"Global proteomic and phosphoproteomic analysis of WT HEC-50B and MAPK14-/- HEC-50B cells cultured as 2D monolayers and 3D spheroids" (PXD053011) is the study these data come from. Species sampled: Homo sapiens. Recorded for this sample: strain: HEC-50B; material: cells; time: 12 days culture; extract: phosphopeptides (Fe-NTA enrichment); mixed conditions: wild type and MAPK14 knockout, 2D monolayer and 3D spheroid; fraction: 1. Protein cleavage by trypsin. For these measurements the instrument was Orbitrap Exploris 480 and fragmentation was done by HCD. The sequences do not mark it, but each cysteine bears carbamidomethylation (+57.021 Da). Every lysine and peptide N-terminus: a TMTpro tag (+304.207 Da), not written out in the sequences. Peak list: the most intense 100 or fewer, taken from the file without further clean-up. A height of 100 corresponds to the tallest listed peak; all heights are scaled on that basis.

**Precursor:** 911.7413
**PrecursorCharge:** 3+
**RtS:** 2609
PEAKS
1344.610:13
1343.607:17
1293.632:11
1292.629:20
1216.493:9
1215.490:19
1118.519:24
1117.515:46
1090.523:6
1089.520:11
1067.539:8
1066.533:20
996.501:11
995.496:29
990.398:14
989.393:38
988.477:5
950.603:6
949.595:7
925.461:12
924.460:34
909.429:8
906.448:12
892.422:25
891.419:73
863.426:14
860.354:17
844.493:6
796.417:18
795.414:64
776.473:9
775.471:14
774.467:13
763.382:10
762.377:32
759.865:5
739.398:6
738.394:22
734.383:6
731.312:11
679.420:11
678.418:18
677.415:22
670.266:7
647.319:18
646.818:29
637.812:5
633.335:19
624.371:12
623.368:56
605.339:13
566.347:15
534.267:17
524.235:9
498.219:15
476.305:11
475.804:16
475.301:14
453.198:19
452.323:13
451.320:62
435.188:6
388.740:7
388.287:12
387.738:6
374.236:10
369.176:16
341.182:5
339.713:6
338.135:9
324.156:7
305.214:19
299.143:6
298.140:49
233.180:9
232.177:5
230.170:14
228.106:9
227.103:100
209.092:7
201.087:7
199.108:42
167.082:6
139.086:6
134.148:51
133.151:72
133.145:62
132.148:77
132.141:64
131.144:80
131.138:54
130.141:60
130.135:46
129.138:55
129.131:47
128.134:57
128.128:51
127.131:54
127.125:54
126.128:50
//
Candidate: S(+79.97)CVEEPEPEPEAAEGDGDK (firm)
Share of listed intensity explained: 87% | Cleavages seen: 13 of 18 | Source protein: Hepatoma-derived growth factor (HDGF, P51858) | Species: Homo sapiens | Observed mass: 2732.202 Da
Interpreted peaks:
126.13 → tag reporter
127.13 → tag reporter
127.13 → tag reporter
128.13 → tag reporter
128.13 → tag reporter
129.13 → tag reporter
129.14 → tag reporter
130.14 → tag reporter
130.14 → tag reporter
131.14 → tag reporter
131.14 → tag reporter
132.14 → tag reporter
132.15 → tag reporter
133.15 → tag reporter
133.15 → tag reporter
134.15 → tag reporter
199.11 → int. EP-CO
201.09 → int. EA
209.09 → int. EP-H2O
227.10 → int. EP
228.11 → int. EP isotope
298.14 → int. PEA
299.14 → int. PEA isotope
305.21 → tag ion
324.16 → int. PEP
369.18 → int. PEAA
451.32 → y1
452.32 → y1 isotope
453.20 → int. EPEP
498.22 → int. PEAAE
524.24 → int. PEPEA
534.27 → b2-H3PO4
566.35 → y2
623.37 → y3
624.37 → y3 isotope
633.34 → b3-H3PO4
637.81 → y10-H2O 2+
646.82 → y10 2+
647.32 → y10 2+ isotope
731.31 → b3
738.39 → y4
739.40 → y4 isotope
759.87 → y12 2+
762.38 → b4-H3PO4
763.38 → b4-H3PO4 isotope
795.41 → y5
796.42 → y5 isotope
860.35 → b4
891.42 → b5-H3PO4
892.42 → b5-H3PO4 isotope
906.45 → y6-H2O
924.46 → y6
925.46 → y6 isotope
988.48 → b6-H3PO4
989.39 → b5
990.40 → b5 isotope
995.50 → y7
996.50 → y7 isotope
1066.53 → y8
1067.54 → y8 isotope
1117.52 → b7-H3PO4
1118.52 → b7-H3PO4 isotope
1215.49 → b7
1216.49 → b7 isotope
1292.63 → y10
1293.63 → y10 isotope
1343.61 → b9-H3PO4
1344.61 → b9-H3PO4 isotope